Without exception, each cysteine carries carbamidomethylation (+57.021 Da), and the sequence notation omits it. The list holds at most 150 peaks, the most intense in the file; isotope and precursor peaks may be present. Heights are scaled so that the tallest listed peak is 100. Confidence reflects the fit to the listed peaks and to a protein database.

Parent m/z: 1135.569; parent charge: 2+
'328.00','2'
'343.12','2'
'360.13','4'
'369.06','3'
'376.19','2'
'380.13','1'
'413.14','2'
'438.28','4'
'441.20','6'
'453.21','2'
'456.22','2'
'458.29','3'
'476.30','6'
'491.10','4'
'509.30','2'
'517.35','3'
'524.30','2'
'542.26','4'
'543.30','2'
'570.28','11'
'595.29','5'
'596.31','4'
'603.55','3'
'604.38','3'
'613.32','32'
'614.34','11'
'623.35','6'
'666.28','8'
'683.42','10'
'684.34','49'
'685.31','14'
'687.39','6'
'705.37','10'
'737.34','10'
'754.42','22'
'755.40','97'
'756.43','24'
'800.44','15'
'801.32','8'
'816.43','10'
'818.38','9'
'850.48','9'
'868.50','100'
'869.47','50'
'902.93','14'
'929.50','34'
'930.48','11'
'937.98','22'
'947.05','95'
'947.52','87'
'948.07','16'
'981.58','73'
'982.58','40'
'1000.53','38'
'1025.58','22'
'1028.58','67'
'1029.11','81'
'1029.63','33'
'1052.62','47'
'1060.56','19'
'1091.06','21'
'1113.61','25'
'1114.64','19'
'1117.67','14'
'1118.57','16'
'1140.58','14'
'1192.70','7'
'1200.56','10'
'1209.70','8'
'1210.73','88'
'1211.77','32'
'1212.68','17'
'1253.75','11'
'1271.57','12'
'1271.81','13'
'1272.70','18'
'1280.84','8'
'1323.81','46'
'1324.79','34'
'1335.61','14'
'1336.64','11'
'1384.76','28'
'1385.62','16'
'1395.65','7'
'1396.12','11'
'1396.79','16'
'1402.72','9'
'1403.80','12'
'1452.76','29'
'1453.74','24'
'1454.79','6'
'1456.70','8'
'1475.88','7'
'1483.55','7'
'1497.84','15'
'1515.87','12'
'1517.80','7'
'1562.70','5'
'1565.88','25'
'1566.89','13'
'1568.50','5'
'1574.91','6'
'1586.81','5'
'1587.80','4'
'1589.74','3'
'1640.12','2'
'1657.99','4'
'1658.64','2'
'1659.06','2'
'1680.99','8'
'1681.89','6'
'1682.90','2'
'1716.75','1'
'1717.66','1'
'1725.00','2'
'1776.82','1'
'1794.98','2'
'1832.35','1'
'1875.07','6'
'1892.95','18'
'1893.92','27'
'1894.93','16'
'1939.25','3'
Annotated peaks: y(7) 476.30 | y(8) +H 613.32 | y(9) +A 684.34 | y(10) +A 755.40 | y(11) +L 868.50 | y(12) +I 981.58 | y(13) +A 1052.62 | y(14)++ +S 570.28 | y(15) +A 1210.73 | y(16) +L 1323.81 | y(17) +E 1452.76 | y(18) +L 1565.88 | y(19) +D 1680.99 | y(21) +PD 1892.95 | y(21)++ 947.05 | y(22)++ +Y 1028.58 | b(6) 705.37 | b(7) +L 818.38 | b(8) +E 947.52 | b(9) +L 1060.56 | b(13) 1402.72 | b(14) +L 1515.87 | b(15) +A 1586.81 | b(16) +A 1657.99 | b(17) +H 1794.98 | b(23)++ 1091.06 | y(8)-H2O 595.29 | y(9)-H2O 666.28 | y(10)-H2O 737.34 | y(11)-H2O 850.48 | y(15)-H2O 1192.70 | y(21)-H2O 1875.07 | y(21)-H2O++ 937.98 | b(3)-H2O 360.13 | b(6)-H2O 687.39 | b(7)-H2O 800.44 | b(8)-H2O 929.50 | b(10)-H2O 1113.61 | b(11)-H2O 1200.56 | b(13)-H2O 1384.76 | b(14)-H2O 1497.84 | y(8) 13C 614.34 | y(9) 13C 685.31 | y(10) 13C 756.43 | b(7)-H2O 13C 801.32 | y(11) 13C 869.47 | b(8)-H2O 13C 930.48 | y(12) 13C 982.58 | b(10)-H2O 13C 1114.64 | y(15) 13C 1211.77 | y(16) 13C 1324.79 | b(13)-H2O 13C 1385.62 | y(17) 13C 1453.74 | y(18) 13C 1566.89 | b(15) 13C 1587.80 | y(19) 13C 1681.89
Shortlist:
  ITYPDDLELASAILAAHGSGGGAA: 0.99
Theoretical neutral mass: 2269.1226 Da
Intensity explained: 70%
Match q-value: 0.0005
Order not shown by the fragments: I1-T2, P4-D5, G18-A23

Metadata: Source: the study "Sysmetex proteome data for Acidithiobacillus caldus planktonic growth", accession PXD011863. The sample is from Acidithiobacillus caldus. Sample details: material: planktonic cells. The sample was digested using trypsin. Run on LTQ Orbitrap Elite. Fragment m/z values are accurate only to about 0.5.